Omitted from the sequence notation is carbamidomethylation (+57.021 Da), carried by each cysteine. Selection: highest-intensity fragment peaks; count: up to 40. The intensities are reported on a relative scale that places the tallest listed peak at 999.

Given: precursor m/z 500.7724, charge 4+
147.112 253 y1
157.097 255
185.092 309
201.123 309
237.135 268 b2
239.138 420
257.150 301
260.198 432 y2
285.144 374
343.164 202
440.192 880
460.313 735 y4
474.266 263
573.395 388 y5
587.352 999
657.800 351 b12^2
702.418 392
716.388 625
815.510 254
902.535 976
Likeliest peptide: HVYEGKDGAIEDIITVLK
Estimated confidence: 90%
Modified residues: none
Elemental formula: C90H146N22O29
Calculated monoisotopic mass: 1999.0626 Da
Matched intensity: 27%
Bonds covered: 6 of 17
Measured neutral mass: 1999.060 Da

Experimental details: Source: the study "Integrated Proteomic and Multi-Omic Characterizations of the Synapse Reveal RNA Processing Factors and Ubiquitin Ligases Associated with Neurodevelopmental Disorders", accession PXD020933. Organisms in this study: Homo sapiens and Mus musculus. Conditions of this sample: material: fetal cortex; time: third trimester; extract: postsynaptic density fraction. Cleavage enzyme: trypsin. Measured on Q Exactive (HCD).